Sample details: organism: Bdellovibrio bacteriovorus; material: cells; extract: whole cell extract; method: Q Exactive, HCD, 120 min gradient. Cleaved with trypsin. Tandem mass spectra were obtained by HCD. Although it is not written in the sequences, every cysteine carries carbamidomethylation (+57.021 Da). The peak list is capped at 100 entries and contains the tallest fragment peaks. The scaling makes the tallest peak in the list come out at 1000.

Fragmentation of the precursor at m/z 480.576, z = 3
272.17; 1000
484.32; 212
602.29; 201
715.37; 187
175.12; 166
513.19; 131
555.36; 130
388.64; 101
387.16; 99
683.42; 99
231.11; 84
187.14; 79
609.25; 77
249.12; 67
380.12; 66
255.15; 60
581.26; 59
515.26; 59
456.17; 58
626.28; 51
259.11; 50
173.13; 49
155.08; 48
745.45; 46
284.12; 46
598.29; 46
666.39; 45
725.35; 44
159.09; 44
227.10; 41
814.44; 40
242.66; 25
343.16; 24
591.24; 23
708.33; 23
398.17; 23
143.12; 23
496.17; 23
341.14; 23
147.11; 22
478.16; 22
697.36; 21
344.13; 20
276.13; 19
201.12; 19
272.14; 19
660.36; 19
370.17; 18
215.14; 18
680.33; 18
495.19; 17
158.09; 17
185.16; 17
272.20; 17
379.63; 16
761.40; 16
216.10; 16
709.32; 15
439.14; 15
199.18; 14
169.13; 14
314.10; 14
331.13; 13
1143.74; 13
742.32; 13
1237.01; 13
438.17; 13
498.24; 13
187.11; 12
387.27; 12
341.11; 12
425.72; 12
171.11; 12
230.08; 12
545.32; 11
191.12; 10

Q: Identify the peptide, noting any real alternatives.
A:
* GPENDIVLSQDPR (prob. 99%)

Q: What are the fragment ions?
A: 175.12 (y1), 272.17 (y2), 515.26 (y4), 602.29 (y5), 715.37 (y6), 814.44 (y7), 155.08 (b2), 284.12 (b3), 398.17 (b4), 513.19 (b5), 626.28 (b6), 725.35 (b7), 158.09 (y1-NH3), 255.15 (y2-NH3), 370.17 (y3-NH3), 498.24 (y4-NH3), 249.12 (y4-H2O++), 697.36 (y6-H2O), 495.19 (b5-H2O), 496.17 (b5-NH3), 609.25 (b6-NH3), 173.13 (internal LS-CO), 201.12 (internal LS), 216.10 (internal SQ), 227.10 (internal PE), 230.08 (internal ND), 331.13 (internal SQD), 341.14 (internal PEN), 343.16 (internal NDI), 456.17 (internal PEND)

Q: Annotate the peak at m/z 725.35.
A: The peak at m/z 725.35 comes from b7, that is, the first 7 residues (GPENDIV), charge 1+.

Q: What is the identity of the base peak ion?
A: m/z 272.17 corresponds to y2, i.e. the last 2 residues (PR), charge 1+.